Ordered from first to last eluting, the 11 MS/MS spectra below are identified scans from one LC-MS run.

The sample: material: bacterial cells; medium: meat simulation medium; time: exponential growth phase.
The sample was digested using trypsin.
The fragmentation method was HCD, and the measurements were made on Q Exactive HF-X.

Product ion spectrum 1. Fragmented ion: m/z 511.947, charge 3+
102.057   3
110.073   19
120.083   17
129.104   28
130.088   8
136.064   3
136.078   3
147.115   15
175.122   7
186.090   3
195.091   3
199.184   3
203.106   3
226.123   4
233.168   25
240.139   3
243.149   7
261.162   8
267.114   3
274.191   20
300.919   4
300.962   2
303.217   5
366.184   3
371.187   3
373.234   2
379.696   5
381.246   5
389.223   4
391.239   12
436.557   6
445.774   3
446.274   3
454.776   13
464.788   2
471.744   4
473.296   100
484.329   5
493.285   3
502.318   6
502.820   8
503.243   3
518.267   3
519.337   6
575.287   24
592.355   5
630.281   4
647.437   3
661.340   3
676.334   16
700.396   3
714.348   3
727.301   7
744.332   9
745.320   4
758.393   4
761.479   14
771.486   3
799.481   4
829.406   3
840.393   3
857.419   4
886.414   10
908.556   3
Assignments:
175.122,y1 +R
303.217,y2 +K
661.340,y5 +NED
758.393,y6 +P
379.696,y6(2+)
471.744,y8(2+) +PS
436.557,y11(3+) +HEV
493.285,b4
592.355,b5 +V
371.187,y6-NH3(2+)
199.184,a2
102.057,immonium E
110.073,immonium H
Shortlist:
1. LIHEVPSPNEDKR	highly likely, 90%
PTMs: none
Elemental formula: C66H108N20O22
Intensity explained: 13%
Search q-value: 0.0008
Protein match: PadR family transcriptional regulator (RAK27_14760, A0AAW9K9W4)
Residues the ladder does not order: H3-E4, P6-S7, N9-D11
Apparently also in the isolation window: LFNKKPFK, 2+, precursor 511.32. Ions: y1 147.115, b2 261.162, y3 391.239, y4 519.337, y5 647.437, y6 761.479, y7 908.556

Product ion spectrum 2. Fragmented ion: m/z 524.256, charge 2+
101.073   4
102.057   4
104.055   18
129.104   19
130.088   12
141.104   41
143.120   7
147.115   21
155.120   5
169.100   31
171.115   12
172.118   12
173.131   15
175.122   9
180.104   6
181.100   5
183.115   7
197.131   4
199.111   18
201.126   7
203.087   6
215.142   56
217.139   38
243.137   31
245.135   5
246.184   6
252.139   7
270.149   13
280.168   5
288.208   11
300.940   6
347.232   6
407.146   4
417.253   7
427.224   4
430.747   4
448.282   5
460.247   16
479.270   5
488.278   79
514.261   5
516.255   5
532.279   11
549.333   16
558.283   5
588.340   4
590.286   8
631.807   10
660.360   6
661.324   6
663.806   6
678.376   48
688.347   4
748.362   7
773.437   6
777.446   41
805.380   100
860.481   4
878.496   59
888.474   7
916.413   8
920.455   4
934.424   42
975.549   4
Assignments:
175.122,y1 +R
288.208,y2 +I
417.253,y3 +E
532.279,y4 +D
661.324,y5 +E
748.362,y6 +S
805.380,y7 +G
934.424,y8 +E
243.137,b2 +IE
916.413,y8-H2O
215.142,a2
102.057,immonium E
Shortlist:
1. IEGSEDEIR	highly likely, 90%
PTMs: none
Elemental formula: C42H70N12O19
Intensity explained: 30%
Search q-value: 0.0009
Protein match: DNA polymerase III PolC-type (polC, A0AAW9JNV0)
Residues the ladder does not order: none
Apparently also in the isolation window: APTVETTTVK, 2+, precursor 523.80. Ions: y1 147.115, b2 169.100, y2 246.184, b3 270.149, y3 347.232, y4 448.282, y5 549.333, y6 678.376, y7 777.446, y8 878.496, y9 975.549

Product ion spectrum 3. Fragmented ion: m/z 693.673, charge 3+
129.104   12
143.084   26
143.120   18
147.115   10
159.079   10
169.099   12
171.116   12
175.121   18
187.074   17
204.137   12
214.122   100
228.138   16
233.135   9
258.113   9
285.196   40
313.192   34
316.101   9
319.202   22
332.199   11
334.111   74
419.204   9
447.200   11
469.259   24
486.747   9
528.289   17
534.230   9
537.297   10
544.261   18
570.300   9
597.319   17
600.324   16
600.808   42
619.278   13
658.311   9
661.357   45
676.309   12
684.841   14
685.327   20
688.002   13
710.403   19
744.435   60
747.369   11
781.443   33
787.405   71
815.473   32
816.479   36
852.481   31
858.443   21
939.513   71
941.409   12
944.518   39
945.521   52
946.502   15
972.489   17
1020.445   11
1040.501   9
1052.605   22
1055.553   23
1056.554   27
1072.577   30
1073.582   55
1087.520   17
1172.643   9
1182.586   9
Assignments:
175.121,y1 +R
619.278,y5
747.369,y6 +K
159.079,b2 +AS
1020.445,b10
658.311,b13-NH3(2+)
688.002,prec-NH3(3+)
Shortlist:
1. ASAEGERDGFIAQKEEADR	highly likely, 90%
PTMs: none
Elemental formula: C85H135N27O34
Intensity explained: 6%
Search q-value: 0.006
Protein match: NlpC/P60 family protein (RAK27_03750, A0AAW9JR37)
Residues the ladder does not order: A1-S2, A3-F10, I11-Q13, E15-D18
Apparently also in the isolation window: GEM(ox)ISAAIQHQGK, 2+, precursor 693.36. Ions: y1 147.115, b2 187.074, y2 204.137, y3 332.199, b3 334.111, b4 447.200, y4 469.259, b5 534.230, y5 597.319, b7 676.309, y6 710.403, y7 781.443, y8 852.481, y9 939.513, y10 1052.605

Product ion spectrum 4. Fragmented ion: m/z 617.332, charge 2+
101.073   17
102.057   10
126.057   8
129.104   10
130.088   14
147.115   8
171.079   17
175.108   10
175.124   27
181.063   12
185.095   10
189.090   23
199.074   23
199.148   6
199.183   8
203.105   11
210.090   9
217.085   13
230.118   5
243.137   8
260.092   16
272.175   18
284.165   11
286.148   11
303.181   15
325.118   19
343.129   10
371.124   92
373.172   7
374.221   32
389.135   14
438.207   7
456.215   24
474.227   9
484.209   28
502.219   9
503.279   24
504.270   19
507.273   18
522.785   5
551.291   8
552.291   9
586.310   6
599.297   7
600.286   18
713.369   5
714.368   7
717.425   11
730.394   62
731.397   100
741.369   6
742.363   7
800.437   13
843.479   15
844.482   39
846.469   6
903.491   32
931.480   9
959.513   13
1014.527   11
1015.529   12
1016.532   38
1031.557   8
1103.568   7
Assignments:
147.115,y1 +K
717.425,y6
846.469,y7 +E
903.491,y8 +G
1031.557,y9 +Q
203.105,b2 +TT
129.104,y1-H2O
130.088,y1-NH3
1014.527,y9-NH3
507.273,y9-H2O(2+)
185.095,b2-H2O
175.108,a2
101.073,immonium Q
102.057,immonium E
Shortlist:
1. TTQGETIDQLK	highly likely, 90%
PTMs: none
Elemental formula: C51H88N14O21
Intensity explained: 16%
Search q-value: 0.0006
Residues the ladder does not order: T6-L10
Apparently also in the isolation window: ESGDLINEAQR, 2+, precursor 616.31. Ions: b2 217.085, y2 303.181, y3 374.221, b4 389.135, b5 502.219, y6 730.394, y7 843.479, y9 1015.529

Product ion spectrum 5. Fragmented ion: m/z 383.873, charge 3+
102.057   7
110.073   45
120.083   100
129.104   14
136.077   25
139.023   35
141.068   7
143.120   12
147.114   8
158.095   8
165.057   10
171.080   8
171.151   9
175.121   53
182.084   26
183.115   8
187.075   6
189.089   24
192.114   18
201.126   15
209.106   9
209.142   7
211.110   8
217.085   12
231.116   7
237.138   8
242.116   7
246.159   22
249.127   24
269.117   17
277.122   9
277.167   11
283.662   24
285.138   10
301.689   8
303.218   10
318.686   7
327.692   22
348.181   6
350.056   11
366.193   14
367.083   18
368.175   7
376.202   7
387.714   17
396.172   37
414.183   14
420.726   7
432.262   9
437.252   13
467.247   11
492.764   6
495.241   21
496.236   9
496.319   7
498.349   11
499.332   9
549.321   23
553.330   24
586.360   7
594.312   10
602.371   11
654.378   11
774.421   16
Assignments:
175.121,y1 +R
303.218,y2 +K
432.262,y3 +E
602.371,y5 +GI
301.689,y5(2+)
774.421,y7 +GD
387.714,y7(2+)
437.252,y8(2+) +V
277.122,b2 +FE
158.095,y1-NH3
492.764,y9-H2O(2+)
249.127,a2
102.057,immonium E
120.083,immonium F
Shortlist:
1. FEVGDGIEKR	almost certain, 99%
PTMs: none
Elemental formula: C50H80N14O17
Intensity explained: 29%
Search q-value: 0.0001
Protein match: Elongation factor Ts (tsf, A0AAW9JZS4)
Residues the ladder does not order: F1-E2, G4-D5, G6-I7

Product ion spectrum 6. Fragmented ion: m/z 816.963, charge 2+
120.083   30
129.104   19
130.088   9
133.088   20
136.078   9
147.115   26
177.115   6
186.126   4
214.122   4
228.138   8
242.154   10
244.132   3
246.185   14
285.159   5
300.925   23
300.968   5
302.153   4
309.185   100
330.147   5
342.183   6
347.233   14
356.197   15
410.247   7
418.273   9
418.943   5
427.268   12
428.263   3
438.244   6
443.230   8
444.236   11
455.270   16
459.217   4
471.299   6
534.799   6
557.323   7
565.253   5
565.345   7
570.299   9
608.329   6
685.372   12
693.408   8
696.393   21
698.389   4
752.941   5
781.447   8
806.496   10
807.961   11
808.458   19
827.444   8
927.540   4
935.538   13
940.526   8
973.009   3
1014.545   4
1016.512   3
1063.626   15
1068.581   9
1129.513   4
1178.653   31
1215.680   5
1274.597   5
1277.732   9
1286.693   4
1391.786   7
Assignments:
147.115,y1 +K
246.185,y2 +V
347.233,y3 +T
418.273,y4 +A
565.345,y5 +F
693.408,y6 +Q
806.496,y7 +I
935.538,y8 +E
1063.626,y9 +K
1178.653,y10 +D
1277.732,y11 +V
1391.786,y12 +N
696.393,y12(2+)
752.941,y13(2+) +I
781.447,y14(2+) +G
242.154,b3 +AGI
356.197,b4 +N
455.270,b5 +V
570.299,b6 +D
698.389,b7 +K
827.444,b8 +E
940.526,b9 +I
1068.581,b10 +Q
534.799,b10(2+)
608.329,b11(2+) +F
1286.693,b12 +A
129.104,y1-H2O
130.088,y1-NH3
438.244,b5-NH3
685.372,b13-H2O(2+)
807.961,prec-H2O(2+)
808.458,prec-NH3(2+)
186.126,internal NV-CO
214.122,internal NV
228.138,internal IN
244.132,internal DK
285.159,internal GIN
120.083,immonium F
Shortlist:
1. AGINVDKEIQFATVK	almost certain, 99%
PTMs: none
Elemental formula: C73H121N19O23
Intensity explained: 60%
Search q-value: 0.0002
Protein match: Phosphate/phosphite/phosphonate ABC transporter substrate-binding protein (RAK27_02665, A0AAW9JMC6)
Residues the ladder does not order: none

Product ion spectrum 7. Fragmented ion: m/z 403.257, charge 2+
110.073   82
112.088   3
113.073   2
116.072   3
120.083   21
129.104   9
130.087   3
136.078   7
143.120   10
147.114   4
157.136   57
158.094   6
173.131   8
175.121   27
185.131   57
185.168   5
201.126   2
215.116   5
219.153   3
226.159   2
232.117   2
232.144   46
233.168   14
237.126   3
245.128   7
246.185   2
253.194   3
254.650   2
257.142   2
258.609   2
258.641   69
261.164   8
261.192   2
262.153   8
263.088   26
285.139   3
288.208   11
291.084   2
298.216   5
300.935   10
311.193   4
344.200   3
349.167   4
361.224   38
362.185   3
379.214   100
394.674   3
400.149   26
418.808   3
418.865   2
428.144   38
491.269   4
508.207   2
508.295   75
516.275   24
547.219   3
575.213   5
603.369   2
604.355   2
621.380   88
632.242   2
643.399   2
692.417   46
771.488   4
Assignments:
175.121,y1 +R
262.153,y2 +S
361.224,y3 +V
508.295,y4 +F
254.650,y4(2+)
621.380,y5 +L
311.193,y5(2+)
692.417,y6 +A
185.131,b2 +LA
298.216,b3 +L
158.094,y1-NH3
245.128,y2-NH3
344.200,y3-NH3
491.269,y4-NH3
603.369,y5-H2O
604.355,y5-NH3
157.136,a2
233.168,internal LF-CO
261.164,internal LF
112.088,immonium R-NH3
120.083,immonium F
Shortlist:
1. LALFVSR	almost certain, 99%
PTMs: none
Elemental formula: C38H64N10O9
Intensity explained: 46%
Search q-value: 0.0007
Protein match: cysteine desulfurase (RAK27_16445, A0AAW9K7R8)
Residues the ladder does not order: none

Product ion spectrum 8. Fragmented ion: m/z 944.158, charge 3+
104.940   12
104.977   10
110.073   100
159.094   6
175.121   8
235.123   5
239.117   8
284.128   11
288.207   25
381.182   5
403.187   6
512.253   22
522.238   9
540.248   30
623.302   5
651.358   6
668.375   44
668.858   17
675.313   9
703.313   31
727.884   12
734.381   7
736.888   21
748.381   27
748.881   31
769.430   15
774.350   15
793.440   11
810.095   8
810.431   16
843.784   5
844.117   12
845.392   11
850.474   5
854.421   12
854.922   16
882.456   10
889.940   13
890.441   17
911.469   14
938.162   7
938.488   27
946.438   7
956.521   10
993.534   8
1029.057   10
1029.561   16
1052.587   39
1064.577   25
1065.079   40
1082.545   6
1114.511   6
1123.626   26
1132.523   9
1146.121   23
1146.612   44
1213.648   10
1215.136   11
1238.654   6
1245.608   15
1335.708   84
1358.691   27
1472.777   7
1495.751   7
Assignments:
175.121,y1 +R
288.207,y2 +I
668.375,y6
769.430,y7 +T
1052.587,y10 +PSV
1123.626,y11 +A
1238.654,y12 +D
1335.708,y13 +P
1472.777,y14 +H
736.888,y14(2+)
993.534,y18(2+)
1029.057,y19(2+) +A
1064.577,y20(2+) +A
843.784,y23(3+) +THY
403.187,b4
540.248,b5 +H
703.313,b6 +Y
774.350,b7 +A
845.392,b8 +A
946.438,b9 +T
1132.523,b10 +W
1245.608,b11 +L
623.302,b11(2+)
1358.691,b12 +L
1495.751,b13 +H
748.381,b13(2+)
854.421,b15(2+) +PD
889.940,b16(2+) +A
651.358,y6-NH3
727.884,y14-H2O(2+)
284.128,b3-H2O
522.238,b5-H2O
1114.511,b10-H2O
512.253,a5
938.488,prec-NH3(3+)
235.123,internal HP
239.117,internal TH
381.182,internal PDAP
110.073,immonium H
159.094,immonium W
748.881,b13(2+) isotope
844.117,y23(3+) isotope
854.922,b15(2+) isotope
890.441,b16(2+) isotope
1029.561,y19(2+) isotope
1065.079,y20(2+) isotope
Shortlist:
1. VSDTHYAATWLLHPDAPSVTPPGEIR	almost certain, 99%
PTMs: none
Elemental formula: C128H192N34O39
Intensity explained: 79%
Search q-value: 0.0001
Protein match: ABC transporter ATP-binding protein (RAK27_07305, A0AAW9JT72)
Residues the ladder does not order: V1-D3, P17-V19, P21-E24

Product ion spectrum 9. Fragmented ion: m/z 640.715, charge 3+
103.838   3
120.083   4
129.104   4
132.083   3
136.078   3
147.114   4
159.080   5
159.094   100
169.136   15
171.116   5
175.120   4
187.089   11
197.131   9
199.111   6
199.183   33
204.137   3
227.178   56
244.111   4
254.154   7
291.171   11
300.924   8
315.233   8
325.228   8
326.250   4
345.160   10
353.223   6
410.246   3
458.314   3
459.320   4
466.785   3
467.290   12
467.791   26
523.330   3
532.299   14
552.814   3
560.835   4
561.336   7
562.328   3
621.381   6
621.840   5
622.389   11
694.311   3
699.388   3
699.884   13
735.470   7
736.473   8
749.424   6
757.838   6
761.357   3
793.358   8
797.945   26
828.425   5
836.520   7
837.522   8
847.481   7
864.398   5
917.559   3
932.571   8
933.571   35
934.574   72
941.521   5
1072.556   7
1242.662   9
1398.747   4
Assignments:
147.114,y1 +K
204.137,y2 +G
291.171,y3 +S
562.328,y6 +SAI
699.388,y7 +H
828.425,y8 +E
941.521,y9 +I
1072.556,y10 +M
1242.662,y12 +GI
621.840,y12(2+)
1398.747,y14 +GV
699.884,y14(2+)
749.424,y15(2+) +V
797.945,y16(2+) +P
532.299,y16(3+)
847.481,y17(2+) +V
227.178,b2 +IL
326.250,b3 +V
129.104,y1-H2O
199.183,a2
254.154,internal PVG
353.223,internal VPVG
410.246,internal PVGVG
523.330,internal PVGVGI
Shortlist:
1. ILVPVGVGIMIEHSAISGK	almost certain, 99%
PTMs: none
Elemental formula: C87H150N22O24S
Intensity explained: 35%
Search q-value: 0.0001
Protein match: Cell wall-active antibiotics response protein LiaF (liaF, A0AAW9JUN5)
Residues the ladder does not order: G6-V7, G8-I9, S14-I16

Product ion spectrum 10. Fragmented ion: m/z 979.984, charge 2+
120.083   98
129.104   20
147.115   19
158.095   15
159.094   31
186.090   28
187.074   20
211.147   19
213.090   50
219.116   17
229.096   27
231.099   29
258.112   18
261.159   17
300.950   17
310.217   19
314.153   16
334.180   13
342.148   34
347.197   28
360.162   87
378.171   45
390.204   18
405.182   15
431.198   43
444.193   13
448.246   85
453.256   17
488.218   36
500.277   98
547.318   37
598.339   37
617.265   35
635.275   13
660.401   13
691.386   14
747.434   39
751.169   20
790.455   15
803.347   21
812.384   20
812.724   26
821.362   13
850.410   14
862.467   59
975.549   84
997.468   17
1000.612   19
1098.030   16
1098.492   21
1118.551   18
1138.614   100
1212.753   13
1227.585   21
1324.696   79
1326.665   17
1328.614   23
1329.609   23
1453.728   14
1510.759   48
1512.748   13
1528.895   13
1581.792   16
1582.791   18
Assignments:
147.115,y1 +K
347.197,y3 +AE
448.246,y4 +T
547.318,y5 +V
660.401,y6 +L
747.434,y7 +S
862.467,y8 +D
975.549,y9 +L
1138.614,y10 +Y
1324.696,y11 +W
1453.728,y12 +E
1510.759,y13 +G
1581.792,y14 +A
231.099,b2 +ET
378.171,b3 +F
635.275,b6 +AGE
821.362,b7 +W
129.104,y1-H2O
213.090,b2-H2O
360.162,b3-H2O
431.198,b4-H2O
488.218,b5-H2O
617.265,b6-H2O
803.347,b7-H2O
187.074,internal GE
219.116,internal FA
258.112,internal AGE
405.182,internal FAGE
444.193,internal AGEW
120.083,immonium F
159.094,immonium W
1582.791,y14 isotope
Shortlist:
1. ETFAGEWYLDSLVTAEK	almost certain, 99%
PTMs: none
Elemental formula: C90H131N19O30
Intensity explained: 64%
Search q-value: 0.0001
Protein match: GNAT family N-acetyltransferase (RAK27_02850, A0AAW9JZK9)
Residues the ladder does not order: E1-T2, A15-E16

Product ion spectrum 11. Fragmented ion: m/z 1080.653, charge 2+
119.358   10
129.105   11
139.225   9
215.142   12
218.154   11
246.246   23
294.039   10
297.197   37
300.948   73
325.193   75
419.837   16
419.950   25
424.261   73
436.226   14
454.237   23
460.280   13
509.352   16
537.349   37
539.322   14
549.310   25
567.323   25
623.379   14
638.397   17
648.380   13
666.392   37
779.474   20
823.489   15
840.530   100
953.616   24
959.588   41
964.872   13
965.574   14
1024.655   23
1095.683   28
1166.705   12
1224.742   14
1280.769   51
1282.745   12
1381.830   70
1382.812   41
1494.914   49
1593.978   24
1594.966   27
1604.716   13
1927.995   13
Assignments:
218.154,y2 +AK
460.280,y4 +EL
840.530,y8
953.616,y9 +L
1024.655,y10 +A
1095.683,y11 +A
1280.769,y14 +GGA
1381.830,y15 +T
1494.914,y16 +I
1593.978,y17 +V
959.588,y21(2+)
454.237,b5
567.323,b6 +I
666.392,b7 +V
779.474,b8 +I
129.105,y1-H2O
436.226,b5-H2O
549.310,b6-H2O
648.380,b7-H2O
215.142,a2
638.397,a7
325.193,internal LPGG
424.261,internal PGGIV
537.349,internal PGGIVI
Shortlist:
1. ELPGGIVITGGAAALPGLIELAK	almost certain, 99%
PTMs: none
Elemental formula: C99H170N24O29
Intensity explained: 66%
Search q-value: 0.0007
Protein match: Cell division protein FtsA (ftsA, A0AAW9K7F0)
Residues the ladder does not order: E1-L2, P3-G5, G10-A12, P16-I19, E20-L21, A22-K23